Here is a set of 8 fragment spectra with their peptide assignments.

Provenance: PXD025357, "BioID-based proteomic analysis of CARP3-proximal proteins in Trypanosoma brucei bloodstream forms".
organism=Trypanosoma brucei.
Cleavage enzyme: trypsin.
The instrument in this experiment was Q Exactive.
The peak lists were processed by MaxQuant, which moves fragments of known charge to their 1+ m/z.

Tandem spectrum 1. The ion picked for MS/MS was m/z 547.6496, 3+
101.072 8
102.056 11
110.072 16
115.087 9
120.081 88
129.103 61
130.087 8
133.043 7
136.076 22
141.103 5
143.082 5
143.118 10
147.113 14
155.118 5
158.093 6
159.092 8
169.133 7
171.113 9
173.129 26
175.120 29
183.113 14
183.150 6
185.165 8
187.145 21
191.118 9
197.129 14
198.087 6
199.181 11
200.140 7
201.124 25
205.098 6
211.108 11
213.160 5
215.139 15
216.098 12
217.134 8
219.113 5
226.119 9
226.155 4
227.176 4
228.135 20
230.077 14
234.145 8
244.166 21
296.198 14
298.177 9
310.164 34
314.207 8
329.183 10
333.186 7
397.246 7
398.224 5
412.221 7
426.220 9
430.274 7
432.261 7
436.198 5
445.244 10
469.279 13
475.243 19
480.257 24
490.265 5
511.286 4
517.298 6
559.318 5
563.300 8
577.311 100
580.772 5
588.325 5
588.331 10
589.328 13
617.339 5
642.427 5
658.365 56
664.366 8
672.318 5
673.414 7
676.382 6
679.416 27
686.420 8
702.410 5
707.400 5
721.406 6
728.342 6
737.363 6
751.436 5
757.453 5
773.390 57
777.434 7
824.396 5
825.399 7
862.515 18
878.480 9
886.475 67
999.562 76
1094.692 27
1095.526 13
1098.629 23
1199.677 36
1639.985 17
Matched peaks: 129.103 (y1-H2O), 130.087 (y1-NH3), 147.113 (y1), 200.140 (a2), 211.108 (b2-NH3), 228.135 (b2), 296.198 (internal LTV-H2O), 314.207 (internal LTV), 329.183 (b3), 445.244 (y5), 658.365 (y7), 773.390 (y8), 886.475 (y9), 999.562 (y10), 1098.629 (y11), 1199.677 (y12)
Candidate: INTLTVLIDGRPGSGK
Reliability: 0.99

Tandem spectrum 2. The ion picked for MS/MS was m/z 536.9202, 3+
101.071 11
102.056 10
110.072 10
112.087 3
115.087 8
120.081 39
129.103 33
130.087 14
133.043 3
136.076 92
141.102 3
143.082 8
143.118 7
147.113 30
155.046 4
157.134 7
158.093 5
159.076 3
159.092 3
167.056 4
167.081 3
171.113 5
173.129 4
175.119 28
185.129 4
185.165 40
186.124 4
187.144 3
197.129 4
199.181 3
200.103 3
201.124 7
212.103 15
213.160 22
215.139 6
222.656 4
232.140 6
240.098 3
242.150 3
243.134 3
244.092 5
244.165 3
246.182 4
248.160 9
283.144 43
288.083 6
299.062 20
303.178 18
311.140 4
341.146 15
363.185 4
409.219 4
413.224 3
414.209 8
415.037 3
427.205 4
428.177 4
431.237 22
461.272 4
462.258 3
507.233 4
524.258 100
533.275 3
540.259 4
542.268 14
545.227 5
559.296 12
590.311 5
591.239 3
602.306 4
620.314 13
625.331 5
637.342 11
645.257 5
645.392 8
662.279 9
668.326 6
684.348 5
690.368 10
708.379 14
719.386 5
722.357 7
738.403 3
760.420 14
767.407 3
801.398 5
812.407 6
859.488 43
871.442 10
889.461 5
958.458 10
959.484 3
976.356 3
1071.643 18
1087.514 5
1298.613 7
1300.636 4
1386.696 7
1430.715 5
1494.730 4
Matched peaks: 102.056 (imm. E), 110.072 (imm. H), 112.087 (imm. R-NH3), 120.081 (imm. F), 136.076 (imm. Y), 158.093 (y1-NH3), 175.119 (y1), 283.144 (a2), 311.140 (b2), 341.146 (internal PNE), 427.205 (y3), 428.177 (internal PNES), 507.233 (y4-NH3), 524.258 (y4), 591.239 (internal PNESY), 620.314 (y5-NH3), 637.342 (y5), 662.279 (internal PNESYA), 690.368 (y6-H2O), 708.379 (y6), 871.442 (y7), 1087.514 (y9), 1298.613 (y11)
Candidate: YFPNESYAIPHDR
Reliability: 0.99

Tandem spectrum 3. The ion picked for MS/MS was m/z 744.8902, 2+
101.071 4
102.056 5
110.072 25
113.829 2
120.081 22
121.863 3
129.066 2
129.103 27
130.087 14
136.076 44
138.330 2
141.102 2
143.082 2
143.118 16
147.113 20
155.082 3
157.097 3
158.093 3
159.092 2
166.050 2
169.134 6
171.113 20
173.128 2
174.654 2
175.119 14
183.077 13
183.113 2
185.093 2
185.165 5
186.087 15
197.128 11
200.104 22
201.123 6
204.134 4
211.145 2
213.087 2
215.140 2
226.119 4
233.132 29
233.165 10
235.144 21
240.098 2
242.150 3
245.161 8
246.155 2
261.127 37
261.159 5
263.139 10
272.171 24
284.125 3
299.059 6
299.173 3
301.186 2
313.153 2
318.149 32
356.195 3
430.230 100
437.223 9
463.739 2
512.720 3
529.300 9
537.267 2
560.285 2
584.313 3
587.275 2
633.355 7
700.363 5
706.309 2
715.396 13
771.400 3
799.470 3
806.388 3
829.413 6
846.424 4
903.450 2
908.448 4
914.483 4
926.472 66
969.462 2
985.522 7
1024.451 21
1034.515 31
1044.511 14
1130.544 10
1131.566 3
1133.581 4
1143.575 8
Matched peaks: 101.071 (imm. Q), 102.056 (imm. E), 129.103 (y1-H2O), 130.087 (y1-NH3), 143.118 (a2), 147.113 (y1), 171.113 (b2), 284.125 (internal PGE), 299.173 (internal LGQ), 318.149 (internal MSV), 356.195 (b4), 430.230 (y4), 529.300 (y5), 715.396 (y7), 829.413 (y8-NH3), 846.424 (y8), 1034.515 (y10), 1133.581 (y11)
Candidate: GLGQVSTMSVVPGEK
Reliability: 0.98

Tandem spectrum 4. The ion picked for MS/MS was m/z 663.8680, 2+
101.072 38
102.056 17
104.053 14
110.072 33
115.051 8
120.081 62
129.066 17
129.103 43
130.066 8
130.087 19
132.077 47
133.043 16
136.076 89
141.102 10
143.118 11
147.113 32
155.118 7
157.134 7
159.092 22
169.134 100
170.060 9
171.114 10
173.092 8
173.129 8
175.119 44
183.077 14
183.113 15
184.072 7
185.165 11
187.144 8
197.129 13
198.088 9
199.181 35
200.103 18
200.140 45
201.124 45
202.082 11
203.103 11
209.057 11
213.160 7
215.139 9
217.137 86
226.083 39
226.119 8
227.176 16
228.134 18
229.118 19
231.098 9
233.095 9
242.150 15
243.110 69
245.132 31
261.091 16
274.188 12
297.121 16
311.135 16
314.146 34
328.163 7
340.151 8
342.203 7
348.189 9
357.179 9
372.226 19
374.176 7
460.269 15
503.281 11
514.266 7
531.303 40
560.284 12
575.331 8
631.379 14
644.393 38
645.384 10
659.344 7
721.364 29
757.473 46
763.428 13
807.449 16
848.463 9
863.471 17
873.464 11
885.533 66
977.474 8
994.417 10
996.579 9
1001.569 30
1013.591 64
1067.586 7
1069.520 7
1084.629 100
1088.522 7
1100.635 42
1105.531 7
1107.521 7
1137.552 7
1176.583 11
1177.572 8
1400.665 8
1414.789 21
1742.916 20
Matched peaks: 101.072 (imm. Q), 159.092 (imm. W), 175.119 (y1), 226.083 (b2-NH3), 243.110 (b2), 274.188 (y2), 297.121 (b3-NH3), 314.146 (b3), 328.163 (internal QAQ), 460.269 (y3), 531.303 (y4), 644.393 (y5), 757.473 (y6), 885.533 (y7), 1013.591 (y8), 1084.629 (y9)
Candidate: NQAQQIIAWVR
Reliability: 0.99

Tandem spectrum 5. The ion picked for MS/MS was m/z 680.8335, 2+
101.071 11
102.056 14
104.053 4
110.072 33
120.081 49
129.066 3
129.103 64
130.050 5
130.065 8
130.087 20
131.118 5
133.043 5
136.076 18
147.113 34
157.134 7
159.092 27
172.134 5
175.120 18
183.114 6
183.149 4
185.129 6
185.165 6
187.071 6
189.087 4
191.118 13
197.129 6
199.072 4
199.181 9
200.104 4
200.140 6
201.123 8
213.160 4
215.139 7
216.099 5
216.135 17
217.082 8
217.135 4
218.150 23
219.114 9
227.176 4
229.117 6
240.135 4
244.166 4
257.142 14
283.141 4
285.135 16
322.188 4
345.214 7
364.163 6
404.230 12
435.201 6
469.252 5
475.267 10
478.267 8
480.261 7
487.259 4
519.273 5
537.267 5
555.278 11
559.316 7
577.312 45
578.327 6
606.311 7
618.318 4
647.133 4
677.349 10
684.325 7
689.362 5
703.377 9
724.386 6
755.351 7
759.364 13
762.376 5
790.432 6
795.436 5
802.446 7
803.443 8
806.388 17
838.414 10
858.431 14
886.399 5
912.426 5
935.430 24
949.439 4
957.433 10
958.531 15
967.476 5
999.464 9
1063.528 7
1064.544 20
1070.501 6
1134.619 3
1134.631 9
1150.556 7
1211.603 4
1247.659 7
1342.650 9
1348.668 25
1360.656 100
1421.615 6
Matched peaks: 101.071 (imm. Q), 102.056 (imm. E), 104.053 (imm. M), 129.103 (y1-H2O), 130.087 (y1-NH3), 147.113 (y1), 159.092 (imm. W), 183.114 (a2), 200.140 (y2-H2O), 201.123 (y2-NH3), 218.150 (y2), 404.230 (y3), 475.267 (y4), 537.267 (b5-H2O), 555.278 (b5), 606.311 (y5), 677.349 (y6), 684.325 (b6), 755.351 (b7), 806.388 (y7), 886.399 (b8), 935.430 (y8), 957.433 (b9), 1063.528 (y9), 1150.556 (y10), 1360.656 (prec)
Candidate: (pyro)-QVSKEEAMAWAK
Reliability: 0.99

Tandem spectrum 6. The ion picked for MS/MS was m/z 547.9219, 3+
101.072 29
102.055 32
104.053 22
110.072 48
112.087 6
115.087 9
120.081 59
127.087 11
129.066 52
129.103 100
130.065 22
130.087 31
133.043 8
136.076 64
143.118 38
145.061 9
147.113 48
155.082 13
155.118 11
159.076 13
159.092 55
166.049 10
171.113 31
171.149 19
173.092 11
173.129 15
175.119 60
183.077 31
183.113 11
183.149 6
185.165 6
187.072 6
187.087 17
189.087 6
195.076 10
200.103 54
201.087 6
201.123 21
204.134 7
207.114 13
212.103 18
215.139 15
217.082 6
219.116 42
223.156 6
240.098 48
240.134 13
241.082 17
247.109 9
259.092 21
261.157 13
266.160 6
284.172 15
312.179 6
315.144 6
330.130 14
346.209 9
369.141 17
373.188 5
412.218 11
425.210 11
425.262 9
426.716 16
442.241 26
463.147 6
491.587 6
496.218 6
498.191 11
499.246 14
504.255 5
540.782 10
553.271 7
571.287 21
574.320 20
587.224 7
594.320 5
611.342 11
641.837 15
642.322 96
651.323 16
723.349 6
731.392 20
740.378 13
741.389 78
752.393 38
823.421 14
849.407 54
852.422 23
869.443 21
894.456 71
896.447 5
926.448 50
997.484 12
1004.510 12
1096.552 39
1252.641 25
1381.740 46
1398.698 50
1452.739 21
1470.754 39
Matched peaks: 101.072 (imm. Q), 102.055 (a1), 110.072 (imm. H), 129.103 (y1-H2O), 130.087 (y1-NH3), 147.113 (y1), 159.092 (imm. W), 240.098 (b2-H2O), 241.082 (b2-NH3), 266.160 (y2-H2O), 284.172 (y2), 330.130 (internal EEA), 369.141 (b3-H2O), 425.210 (y4-NH3), 426.716 (y8-NH3 2+), 442.241 (y4), 553.271 (y5-H2O), 571.287 (y5), 642.322 (y6), 741.389 (y7), 852.422 (y8-NH3), 869.443 (y8)
Candidate: EQEEAWQVAESAHK
Reliability: 0.99

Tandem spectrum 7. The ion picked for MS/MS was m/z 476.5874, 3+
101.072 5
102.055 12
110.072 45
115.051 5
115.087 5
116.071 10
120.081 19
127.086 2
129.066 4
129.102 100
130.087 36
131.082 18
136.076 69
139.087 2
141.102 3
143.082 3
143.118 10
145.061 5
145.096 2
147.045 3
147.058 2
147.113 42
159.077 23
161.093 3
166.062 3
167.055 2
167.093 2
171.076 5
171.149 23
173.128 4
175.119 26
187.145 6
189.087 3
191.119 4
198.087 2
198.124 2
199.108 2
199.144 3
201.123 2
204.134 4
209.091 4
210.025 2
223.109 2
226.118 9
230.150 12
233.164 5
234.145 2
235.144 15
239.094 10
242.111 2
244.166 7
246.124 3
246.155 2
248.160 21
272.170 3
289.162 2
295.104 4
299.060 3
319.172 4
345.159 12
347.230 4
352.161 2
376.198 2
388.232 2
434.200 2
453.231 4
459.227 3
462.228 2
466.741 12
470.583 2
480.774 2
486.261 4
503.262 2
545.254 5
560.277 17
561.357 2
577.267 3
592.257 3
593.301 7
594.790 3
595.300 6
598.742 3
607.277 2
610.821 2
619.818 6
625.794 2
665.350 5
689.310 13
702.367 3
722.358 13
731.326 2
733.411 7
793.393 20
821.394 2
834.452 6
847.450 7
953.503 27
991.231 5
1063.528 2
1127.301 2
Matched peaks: 110.072 (imm. H), 116.071 (y2-NH3 2+), 129.102 (y1-H2O), 130.087 (y1-NH3), 147.113 (y1), 171.076 (b3-NH3 2+), 226.118 (b2-NH3), 230.150 (y2-H2O), 248.160 (y2), 347.230 (y3), 352.161 (internal DVH), 434.200 (b8 2+), 470.583 (prec-H2O 3+), 486.261 (y9 2+), 561.357 (y5), 577.267 (b5-NH3), 593.301 (y11 2+), 733.411 (y7), 834.452 (y8), 953.503 (y9-H2O), 1063.528 (b10-H2O)
Candidate: NKDVHTGDLTVTK
Reliability: 0.99

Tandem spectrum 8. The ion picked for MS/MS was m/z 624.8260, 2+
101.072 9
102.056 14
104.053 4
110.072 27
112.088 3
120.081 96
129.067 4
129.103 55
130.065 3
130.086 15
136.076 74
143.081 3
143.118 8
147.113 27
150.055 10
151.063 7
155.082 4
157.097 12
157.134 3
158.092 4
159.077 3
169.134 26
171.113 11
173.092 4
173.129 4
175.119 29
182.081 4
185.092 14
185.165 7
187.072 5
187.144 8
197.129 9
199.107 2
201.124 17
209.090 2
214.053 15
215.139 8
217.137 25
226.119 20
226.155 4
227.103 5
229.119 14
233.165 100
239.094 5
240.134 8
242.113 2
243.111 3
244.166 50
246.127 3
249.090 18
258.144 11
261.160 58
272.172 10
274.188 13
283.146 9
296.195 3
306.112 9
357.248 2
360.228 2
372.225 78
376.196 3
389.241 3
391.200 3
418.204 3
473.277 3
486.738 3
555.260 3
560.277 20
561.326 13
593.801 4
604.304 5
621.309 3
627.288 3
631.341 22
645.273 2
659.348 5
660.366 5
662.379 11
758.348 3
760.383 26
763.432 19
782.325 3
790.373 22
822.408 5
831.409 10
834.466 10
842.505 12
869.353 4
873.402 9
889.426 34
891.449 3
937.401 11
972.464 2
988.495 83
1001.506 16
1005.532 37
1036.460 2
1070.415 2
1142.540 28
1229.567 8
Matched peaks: 101.072 (imm. Q), 102.056 (imm. E), 120.081 (imm. F), 129.103 (y1-H2O), 130.086 (y1-NH3), 147.113 (y1), 233.165 (a2), 258.144 (y2-NH3), 261.160 (b2), 360.228 (b3), 372.225 (y3), 473.277 (y4), 631.341 (y6), 760.383 (y7), 889.426 (y8), 988.495 (y9)
Candidate: FIVEEGTTPQK
Reliability: 0.99